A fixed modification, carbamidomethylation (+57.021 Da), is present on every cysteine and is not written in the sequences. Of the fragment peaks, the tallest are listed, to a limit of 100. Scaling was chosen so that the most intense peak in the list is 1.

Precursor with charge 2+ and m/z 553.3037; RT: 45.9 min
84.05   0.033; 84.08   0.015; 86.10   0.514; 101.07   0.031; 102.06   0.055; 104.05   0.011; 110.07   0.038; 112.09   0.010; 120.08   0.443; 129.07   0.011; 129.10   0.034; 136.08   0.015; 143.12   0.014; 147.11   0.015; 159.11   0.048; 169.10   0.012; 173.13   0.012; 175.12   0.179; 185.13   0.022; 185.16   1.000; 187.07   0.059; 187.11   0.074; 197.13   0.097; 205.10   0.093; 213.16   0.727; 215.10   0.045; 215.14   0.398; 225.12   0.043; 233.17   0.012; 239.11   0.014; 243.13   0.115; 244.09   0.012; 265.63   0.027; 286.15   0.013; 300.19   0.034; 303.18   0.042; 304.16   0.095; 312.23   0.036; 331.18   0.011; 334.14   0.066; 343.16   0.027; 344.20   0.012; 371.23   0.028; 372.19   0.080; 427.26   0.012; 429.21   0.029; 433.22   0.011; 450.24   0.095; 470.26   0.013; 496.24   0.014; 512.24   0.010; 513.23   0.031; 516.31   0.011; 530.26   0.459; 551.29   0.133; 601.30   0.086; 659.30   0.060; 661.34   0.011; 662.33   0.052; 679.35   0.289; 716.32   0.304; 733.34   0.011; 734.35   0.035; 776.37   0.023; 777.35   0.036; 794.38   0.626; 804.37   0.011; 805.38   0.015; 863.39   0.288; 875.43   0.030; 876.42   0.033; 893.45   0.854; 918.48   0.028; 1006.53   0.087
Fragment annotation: {"y1 +R": 175.12, "y2 +Q": 303.18, "y3 +F": 450.24, "y4 +T": 551.29, "y5 +Q": 679.35, "y6 +D": 794.38, "y7 +V": 893.45, "y8 +L": 1006.53, "b2 +VL": 213.16, "b3 +V": 312.23, "b4 +D": 427.26, "y2-17": 286.15, "y3-17": 433.22, "y5-18": 661.34, "y5-17": 662.33, "y5-18^2+": 331.18, "y6-18": 776.37, "y6-17": 777.35, "y7-18": 875.43, "y7-17": 876.42, "a2": 185.16, "internal VD-28": 187.11, "internal VD": 215.10, "internal DQ": 244.09, "internal VDQ": 343.16, "Q-17 immonium": 84.05, "L/I immonium": 86.10, "Q immonium": 101.07, "R-17 immonium": 112.09, "F immonium": 120.08}
Matches:
#1 VLVDQTFQR - 0.99
Molecular formula: C49H80N14O15 | Precursor error: +0.1 ppm | Bonds covered: 8 of 8 | Observed mass: 1104.593 Da

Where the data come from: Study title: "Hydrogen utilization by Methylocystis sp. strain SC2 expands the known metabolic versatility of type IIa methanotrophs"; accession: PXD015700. Species of origin: Methylocystis hydrogenophila. Experimental condition: strain: SC2; material: cells. The proteins had been digested by trypsin. Instrument of acquisition: Q Exactive.